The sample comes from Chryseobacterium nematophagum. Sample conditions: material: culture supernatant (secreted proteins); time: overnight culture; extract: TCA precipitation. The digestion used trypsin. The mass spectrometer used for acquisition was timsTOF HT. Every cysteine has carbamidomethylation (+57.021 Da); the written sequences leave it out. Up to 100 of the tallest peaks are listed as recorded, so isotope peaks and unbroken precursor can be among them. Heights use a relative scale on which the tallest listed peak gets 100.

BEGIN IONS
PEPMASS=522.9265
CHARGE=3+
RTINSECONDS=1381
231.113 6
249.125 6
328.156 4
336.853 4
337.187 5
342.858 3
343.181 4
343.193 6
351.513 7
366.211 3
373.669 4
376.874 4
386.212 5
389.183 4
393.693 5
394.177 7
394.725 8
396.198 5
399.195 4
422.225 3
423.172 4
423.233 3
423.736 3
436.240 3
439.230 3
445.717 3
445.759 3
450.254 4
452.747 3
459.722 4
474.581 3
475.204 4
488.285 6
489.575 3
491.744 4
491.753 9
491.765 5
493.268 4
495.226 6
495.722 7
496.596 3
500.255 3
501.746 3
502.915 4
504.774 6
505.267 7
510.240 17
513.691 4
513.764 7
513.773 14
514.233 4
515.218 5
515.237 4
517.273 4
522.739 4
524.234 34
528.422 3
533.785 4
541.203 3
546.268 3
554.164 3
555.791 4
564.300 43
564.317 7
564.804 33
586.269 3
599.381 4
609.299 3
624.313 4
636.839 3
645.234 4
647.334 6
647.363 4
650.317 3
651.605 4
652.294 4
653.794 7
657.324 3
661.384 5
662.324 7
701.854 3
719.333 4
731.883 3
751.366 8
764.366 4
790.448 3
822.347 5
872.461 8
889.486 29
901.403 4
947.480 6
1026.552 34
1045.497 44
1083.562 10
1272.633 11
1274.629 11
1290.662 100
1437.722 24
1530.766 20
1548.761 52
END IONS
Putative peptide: EFYTHTGTLRGER
Estimated probability: 99%
Theoretical neutral mass: 1565.7587 Da; Mass error: -0.6 ppm; Intensity explained: 40%; Residues the ladder does not order: T8-R13
Assigned peaks: 249.13: a2, 366.21: y6 2+, 386.21: y7-NH3 2+, 394.73: y7 2+, 436.24: y8-H2O 2+, 500.26: y4-NH3, 504.77: y9-H2O 2+, 505.27: y9-NH3 2+, 513.77: y9 2+, 555.79: y10-NH3 2+, 564.30: y10 2+, 564.80: y10 2+ 13C, 636.84: y11-H2O 2+, 872.46: y8-NH3, 889.49: y8, 1026.55: y9, 1272.63: y11-H2O, 1290.66: y11, 1437.72: y12